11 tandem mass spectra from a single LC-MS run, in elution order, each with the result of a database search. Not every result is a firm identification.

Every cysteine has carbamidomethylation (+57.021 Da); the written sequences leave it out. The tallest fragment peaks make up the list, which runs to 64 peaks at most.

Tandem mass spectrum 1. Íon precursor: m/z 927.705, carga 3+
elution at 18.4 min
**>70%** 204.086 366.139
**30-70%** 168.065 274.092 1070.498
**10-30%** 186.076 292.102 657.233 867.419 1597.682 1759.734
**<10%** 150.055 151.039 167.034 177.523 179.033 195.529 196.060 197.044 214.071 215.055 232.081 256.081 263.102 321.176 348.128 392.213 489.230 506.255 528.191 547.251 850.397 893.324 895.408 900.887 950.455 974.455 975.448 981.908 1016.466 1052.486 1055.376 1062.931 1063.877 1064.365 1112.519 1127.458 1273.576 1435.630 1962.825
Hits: {"DFVN(+1913.68)ASSK": 0.90}
Marked peaks: y3 at 321.176; y4 at 392.213; y5 at 506.255; b2 at 263.102; b5 at 547.251; y5-NH3 at 489.230; oxonium HexNAc-2H2O at 168.065; oxonium HexNAc-H2O at 186.076; oxonium HexNAc at 204.086; oxonium NeuAc-H2O at 274.092; oxonium NeuAc at 292.102; oxonium HexHexNAc at 366.139; oxonium Hex2HexNAc at 528.191; oxonium HexHexNAcNeuAc at 657.233; Y0 at 867.419; Y1 at 1070.498; Y2 at 1273.576; Y3 at 1435.630; Y4 at 1597.682; Y5 at 1759.734

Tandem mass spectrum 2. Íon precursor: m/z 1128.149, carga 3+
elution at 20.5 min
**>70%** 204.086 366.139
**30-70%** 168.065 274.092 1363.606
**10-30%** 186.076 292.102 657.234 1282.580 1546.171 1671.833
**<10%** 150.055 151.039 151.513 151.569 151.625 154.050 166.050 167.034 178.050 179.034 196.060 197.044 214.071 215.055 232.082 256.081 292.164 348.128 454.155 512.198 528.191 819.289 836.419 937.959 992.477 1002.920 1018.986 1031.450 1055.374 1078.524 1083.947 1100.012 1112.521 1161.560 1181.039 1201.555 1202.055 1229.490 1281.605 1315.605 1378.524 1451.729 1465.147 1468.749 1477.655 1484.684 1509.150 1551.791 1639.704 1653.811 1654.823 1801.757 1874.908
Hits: unassigned

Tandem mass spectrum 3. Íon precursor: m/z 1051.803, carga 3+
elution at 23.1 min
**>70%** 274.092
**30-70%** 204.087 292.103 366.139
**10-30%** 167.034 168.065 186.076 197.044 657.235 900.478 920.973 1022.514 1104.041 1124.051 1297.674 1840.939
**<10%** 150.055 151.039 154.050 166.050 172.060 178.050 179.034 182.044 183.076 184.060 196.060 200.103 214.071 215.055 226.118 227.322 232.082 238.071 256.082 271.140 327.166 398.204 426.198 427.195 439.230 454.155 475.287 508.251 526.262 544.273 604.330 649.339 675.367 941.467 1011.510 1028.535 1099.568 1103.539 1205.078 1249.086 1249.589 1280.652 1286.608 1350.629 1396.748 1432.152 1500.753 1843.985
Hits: {"AQASSVPTAQPQAEGSLAK + O-linked sugar of composition HexNAc2Hex2NeuAc2 (+1312.455 Da) (site open)": 0.90}
Marked peaks: y5 at 475.287; y6 at 604.330; y7 at 675.367; y9 at 900.478; y10 at 1028.535; y11 at 1099.568; y13 at 1297.674; y13++ at 649.339; y14 at 1396.748; b2 at 200.103; b3 at 271.140; b6 at 544.273; b10 at 941.467; y10-NH3 at 1011.510; y13-NH3 at 1280.652; b2-NH3 at 183.076; b5-H2O at 427.195; b6-H2O at 526.262; oxonium HexNAc-2H2O at 168.065; oxonium HexNAc-H2O at 186.076; oxonium HexNAc at 204.087; oxonium NeuAc-H2O at 274.092; oxonium NeuAc at 292.103; oxonium HexHexNAc at 366.139; oxonium HexHexNAcNeuAc at 657.235; Y0++ at 920.973; Y1++ at 1022.514; Y0 at 1840.939; internal QP at 226.118; internal PTAQ at 398.204; internal PQAE at 426.198

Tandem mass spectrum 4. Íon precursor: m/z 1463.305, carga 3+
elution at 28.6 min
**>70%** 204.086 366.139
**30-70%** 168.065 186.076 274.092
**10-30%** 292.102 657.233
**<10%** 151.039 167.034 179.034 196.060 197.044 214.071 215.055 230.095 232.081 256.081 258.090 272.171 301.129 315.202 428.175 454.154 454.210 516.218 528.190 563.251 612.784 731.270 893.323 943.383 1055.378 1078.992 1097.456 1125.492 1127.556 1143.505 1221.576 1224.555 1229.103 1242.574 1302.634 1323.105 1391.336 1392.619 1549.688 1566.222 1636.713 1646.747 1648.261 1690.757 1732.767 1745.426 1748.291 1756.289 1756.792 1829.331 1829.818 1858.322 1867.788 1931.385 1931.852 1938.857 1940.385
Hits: no confident match

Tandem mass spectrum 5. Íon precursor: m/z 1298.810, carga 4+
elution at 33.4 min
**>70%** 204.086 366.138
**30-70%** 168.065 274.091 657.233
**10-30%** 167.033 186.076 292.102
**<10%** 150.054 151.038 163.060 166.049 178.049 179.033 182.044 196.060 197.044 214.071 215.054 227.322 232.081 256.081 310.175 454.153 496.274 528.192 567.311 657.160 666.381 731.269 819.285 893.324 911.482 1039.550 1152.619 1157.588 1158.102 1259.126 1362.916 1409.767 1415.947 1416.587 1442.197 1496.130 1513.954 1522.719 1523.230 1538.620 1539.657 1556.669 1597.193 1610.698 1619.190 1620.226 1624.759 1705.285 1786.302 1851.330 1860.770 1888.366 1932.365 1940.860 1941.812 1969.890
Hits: {"VTQVYAENGTVLQGSTVASVYK with an N-glycan of about 2878 Da, composition not settled": 0.90}
Marked peaks: y2 at 310.175; y4 at 496.274; y5 at 567.311; y6 at 666.381; y9 at 911.482; y10 at 1039.550; y11 at 1152.619; y14 at 1409.767; oxonium HexNAc-2H2O at 168.065; oxonium HexNAc-H2O at 186.076; oxonium HexNAc at 204.086; oxonium NeuAc-H2O at 274.091; oxonium NeuAc at 292.102; oxonium HexHexNAc at 366.138; oxonium Hex2HexNAc at 528.192; oxonium HexHexNAcNeuAc at 657.233; Y0++ at 1157.588; Y1++ at 1259.126; Y4++ at 1522.719; Y4++ M+1 at 1523.230

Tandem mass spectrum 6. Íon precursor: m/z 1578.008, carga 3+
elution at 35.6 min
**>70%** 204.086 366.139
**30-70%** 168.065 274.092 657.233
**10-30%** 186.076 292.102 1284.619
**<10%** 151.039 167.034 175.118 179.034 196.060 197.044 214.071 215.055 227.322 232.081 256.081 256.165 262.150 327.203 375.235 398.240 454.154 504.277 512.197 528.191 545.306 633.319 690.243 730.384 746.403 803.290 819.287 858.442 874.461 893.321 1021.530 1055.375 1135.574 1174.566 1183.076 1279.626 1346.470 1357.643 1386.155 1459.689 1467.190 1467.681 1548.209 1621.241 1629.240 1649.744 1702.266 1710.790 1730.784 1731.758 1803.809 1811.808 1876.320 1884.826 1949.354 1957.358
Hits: {"AALAAFNAQNNGSNFQLEEISR plus an N-glycan near 2367 Da; its composition is open": 0.90}
Marked peaks: y1 at 175.118; y2 at 262.150; y3 at 375.235; y4 at 504.277; y5 at 633.319; y6 at 746.403; y7 at 874.461; y8 at 1021.530; y9 at 1135.574; y11 at 1279.626; b3 at 256.165; b4 at 327.203; b5 at 398.240; b6 at 545.306; b8 at 730.384; b9 at 858.442; y16-NH3 at 1803.809; oxonium HexNAc-2H2O at 168.065; oxonium HexNAc-H2O at 186.076; oxonium HexNAc at 204.086; oxonium NeuAc-H2O at 274.092; oxonium NeuAc at 292.102; oxonium HexHexNAc at 366.139; oxonium Hex2HexNAc at 528.191; oxonium HexHexNAcNeuAc at 657.233; Y0++ at 1183.076; Y1++ at 1284.619; Y2++ at 1386.155; Y3++ at 1467.190; Y4++ at 1548.209; Y5++ at 1629.240; Y3++ M+1 at 1467.681

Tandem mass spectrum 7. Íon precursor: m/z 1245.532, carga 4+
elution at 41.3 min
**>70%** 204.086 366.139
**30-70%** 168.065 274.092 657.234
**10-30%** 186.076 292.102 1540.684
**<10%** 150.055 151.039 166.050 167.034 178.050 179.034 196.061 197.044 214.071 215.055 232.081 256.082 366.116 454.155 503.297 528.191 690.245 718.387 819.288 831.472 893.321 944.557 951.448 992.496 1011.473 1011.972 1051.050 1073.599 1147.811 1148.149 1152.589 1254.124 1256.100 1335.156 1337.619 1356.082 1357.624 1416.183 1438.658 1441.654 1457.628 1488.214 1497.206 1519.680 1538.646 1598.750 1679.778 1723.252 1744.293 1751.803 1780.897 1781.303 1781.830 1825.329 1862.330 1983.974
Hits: {"VLSNNSDANLELINTWVAK plus an N-glycan near 2878 Da; its composition is open": 0.90}
Marked peaks: y4 at 503.297; y6 at 718.387; y7 at 831.472; y8 at 944.557; y9 at 1073.599; b10-NH3 at 1011.473; oxonium HexNAc-2H2O at 168.065; oxonium HexNAc-H2O at 186.076; oxonium HexNAc at 204.086; oxonium NeuAc-H2O at 274.092; oxonium NeuAc at 292.102; oxonium HexHexNAc at 366.139; oxonium Hex2HexNAc at 528.191; oxonium HexHexNAcNeuAc at 657.234; Y0++ at 1051.050; Y1++ at 1152.589; Y2++ at 1254.124; Y3++ at 1335.156; Y4++ at 1416.183; Y5++ at 1497.206

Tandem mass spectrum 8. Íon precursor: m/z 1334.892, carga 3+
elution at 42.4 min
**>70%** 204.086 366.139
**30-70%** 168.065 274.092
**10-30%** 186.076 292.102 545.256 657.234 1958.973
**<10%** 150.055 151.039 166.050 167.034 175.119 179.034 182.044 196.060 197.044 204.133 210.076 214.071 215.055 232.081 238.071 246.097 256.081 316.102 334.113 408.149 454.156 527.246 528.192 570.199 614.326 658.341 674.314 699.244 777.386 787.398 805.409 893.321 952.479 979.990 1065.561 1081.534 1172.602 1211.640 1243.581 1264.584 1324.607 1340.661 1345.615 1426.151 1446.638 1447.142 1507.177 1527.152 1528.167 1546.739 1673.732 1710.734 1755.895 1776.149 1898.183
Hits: {"YLGNATAIFFLPDEGK, glycosylated (about 2246 Da of glycan, composition uncertain), taking the precursor as the M+1 isotope peak": 0.90}
Marked peaks: y2 at 204.133; y5 at 545.256; y6 at 658.341; y7 at 805.409; y8 at 952.479; y9 at 1065.561; b11 at 1211.640; y5-H2O at 527.246; b7-NH3 at 674.314; b8-NH3 at 787.398; b10-NH3 at 1081.534; oxonium HexNAc-2H2O at 168.065; oxonium HexNAc-H2O at 186.076; oxonium HexNAc at 204.086; oxonium NeuAc-H2O at 274.092; oxonium NeuAc at 292.102; oxonium HexHexNAc at 366.139; oxonium Hex2HexNAc at 528.192; oxonium HexHexNAcNeuAc at 657.234; Y1++ at 979.990; Y4++ at 1243.581; Y5++ at 1324.607; Y0 at 1755.895; Y1 at 1958.973

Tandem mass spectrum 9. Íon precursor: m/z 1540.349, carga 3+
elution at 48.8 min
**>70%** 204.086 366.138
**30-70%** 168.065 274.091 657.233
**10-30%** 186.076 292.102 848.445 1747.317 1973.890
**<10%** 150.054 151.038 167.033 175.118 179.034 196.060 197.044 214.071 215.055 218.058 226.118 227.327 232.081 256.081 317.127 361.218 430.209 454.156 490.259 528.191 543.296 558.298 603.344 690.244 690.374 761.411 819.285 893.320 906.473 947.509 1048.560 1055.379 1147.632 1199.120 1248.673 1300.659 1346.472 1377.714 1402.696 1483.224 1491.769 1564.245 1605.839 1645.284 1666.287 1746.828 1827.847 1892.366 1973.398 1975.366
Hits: {"GCVLLSYLNETVTVSASLESVR plus an N-glycan near 2222 Da; its composition is open": 0.90}
Marked peaks: y1 at 175.118; y3 at 361.218; y4 at 490.259; y5 at 603.344; y6 at 690.374; y7 at 761.411; y8 at 848.445; y9 at 947.509; y10 at 1048.560; y11 at 1147.632; y12 at 1248.673; y13 at 1377.714; y14 at 1491.769; b2 at 218.058; b3 at 317.127; b4 at 430.209; b5 at 543.296; b8 at 906.473; oxonium HexNAc-2H2O at 168.065; oxonium HexNAc-H2O at 186.076; oxonium HexNAc at 204.086; oxonium NeuAc-H2O at 274.091; oxonium NeuAc at 292.102; oxonium HexHexNAc at 366.138; oxonium Hex2HexNAc at 528.191; oxonium HexHexNAcNeuAc at 657.233; Y0++ at 1199.120; Y1++ at 1300.659; Y3++ at 1483.224; Y4++ at 1564.245; Y5++ at 1645.284

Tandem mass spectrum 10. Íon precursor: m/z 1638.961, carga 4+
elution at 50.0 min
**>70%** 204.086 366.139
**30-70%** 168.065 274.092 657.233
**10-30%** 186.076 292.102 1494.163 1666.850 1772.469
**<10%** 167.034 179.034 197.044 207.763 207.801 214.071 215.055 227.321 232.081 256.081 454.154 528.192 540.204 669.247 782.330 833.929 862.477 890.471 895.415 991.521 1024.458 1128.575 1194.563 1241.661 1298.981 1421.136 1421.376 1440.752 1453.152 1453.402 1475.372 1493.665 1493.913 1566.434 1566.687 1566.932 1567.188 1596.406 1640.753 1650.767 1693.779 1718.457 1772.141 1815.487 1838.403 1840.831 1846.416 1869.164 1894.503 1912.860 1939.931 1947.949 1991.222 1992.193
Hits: {"ADTHDEILEGLNFN(+2861.00)LTEIPEAQIHEGFQELLR": 0.90}
Marked peaks: y7 at 862.477; y8 at 991.521; y9 at 1128.575; y10 at 1241.661; y12 at 1440.752; y14 at 1666.850; y14++ at 833.929; y15++ at 890.471; b5 at 540.204; b6 at 669.247; b7 at 782.330; b8 at 895.415; b9 at 1024.458; b11 at 1194.563; oxonium HexNAc-2H2O at 168.065; oxonium HexNAc-H2O at 186.076; oxonium HexNAc at 204.086; oxonium NeuAc-H2O at 274.092; oxonium NeuAc at 292.102; oxonium HexHexNAc at 366.139; oxonium Hex2HexNAc at 528.192; oxonium HexHexNAcNeuAc at 657.233; Y1+++ at 1298.981; Y0++ at 1846.416; Y1++ at 1947.949

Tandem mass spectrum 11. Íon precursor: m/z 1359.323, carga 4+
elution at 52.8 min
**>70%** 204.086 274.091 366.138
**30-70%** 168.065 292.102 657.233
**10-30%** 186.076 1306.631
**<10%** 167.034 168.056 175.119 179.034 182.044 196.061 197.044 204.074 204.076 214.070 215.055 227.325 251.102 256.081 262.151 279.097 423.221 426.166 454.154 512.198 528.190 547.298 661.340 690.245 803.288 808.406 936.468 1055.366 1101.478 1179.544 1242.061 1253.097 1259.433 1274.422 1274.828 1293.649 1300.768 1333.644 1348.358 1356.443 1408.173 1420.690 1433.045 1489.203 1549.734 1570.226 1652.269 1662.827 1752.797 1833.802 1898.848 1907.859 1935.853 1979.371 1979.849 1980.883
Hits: {"MLNTSSLLEQLNEQFNWVSR, glycosylated (about 3024 Da of glycan, composition uncertain), taking the precursor as the M+1 isotope peak": 0.90}
Marked peaks: y1 at 175.119; y2 at 262.151; y4 at 547.298; y5 at 661.340; y6 at 808.406; y7 at 936.468; y9 at 1179.544; y11 at 1420.690; y12 at 1549.734; y13 at 1662.827; oxonium HexNAc-2H2O at 168.065; oxonium HexNAc-H2O at 186.076; oxonium HexNAc at 204.086; oxonium NeuAc-H2O at 274.091; oxonium NeuAc at 292.102; oxonium HexHexNAc at 366.138; oxonium HexHexNAcFuc at 512.198; oxonium Hex2HexNAc at 528.190; oxonium HexHexNAcNeuAc at 657.233; Y1++ at 1306.631; Y2++ at 1408.173; Y3++ at 1489.203; Y4++ at 1570.226

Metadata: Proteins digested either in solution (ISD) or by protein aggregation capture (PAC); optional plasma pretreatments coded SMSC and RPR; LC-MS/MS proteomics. Conditions of this sample: material: plasma. The peptides result from digestion with trypsin. The data were collected using HCD fragmentation.